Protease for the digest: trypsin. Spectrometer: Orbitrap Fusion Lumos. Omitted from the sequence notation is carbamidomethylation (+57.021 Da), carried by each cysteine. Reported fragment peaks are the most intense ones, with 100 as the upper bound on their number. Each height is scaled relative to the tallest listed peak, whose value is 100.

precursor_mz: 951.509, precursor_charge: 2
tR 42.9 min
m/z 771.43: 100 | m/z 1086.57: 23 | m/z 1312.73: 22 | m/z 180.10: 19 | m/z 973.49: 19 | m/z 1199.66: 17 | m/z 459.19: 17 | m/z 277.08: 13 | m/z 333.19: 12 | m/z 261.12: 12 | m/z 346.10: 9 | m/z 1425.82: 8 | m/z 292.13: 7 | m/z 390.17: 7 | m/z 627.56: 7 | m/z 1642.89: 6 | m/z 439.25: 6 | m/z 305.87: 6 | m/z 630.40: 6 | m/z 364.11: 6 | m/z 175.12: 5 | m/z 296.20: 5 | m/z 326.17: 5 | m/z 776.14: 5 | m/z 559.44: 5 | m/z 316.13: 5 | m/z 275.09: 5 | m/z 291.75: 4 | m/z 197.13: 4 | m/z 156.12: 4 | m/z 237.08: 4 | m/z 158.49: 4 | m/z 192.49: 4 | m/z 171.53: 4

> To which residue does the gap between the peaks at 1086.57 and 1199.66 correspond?
Spacing 113.09 -> leucine or isoleucine (L/I), residue mass 113.08.

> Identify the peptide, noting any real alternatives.
- IM(ox)ESILLISDPVLEGTR, probability 99%

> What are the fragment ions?
y1: 175.12
b2-CH4SO: 197.13
b2: 261.12
int M(ox)E: 277.08
b3-CH4SO: 326.17
y3: 333.19
int M(ox)ES-H2O: 346.10
int M(ox)ES: 364.11
b3: 390.17
int PVLE: 439.25
b4-H2O: 459.19
y7: 771.43
y9: 973.49
y10: 1086.57
y11: 1199.66
y12: 1312.73
y13: 1425.82

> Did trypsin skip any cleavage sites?
No missed sites.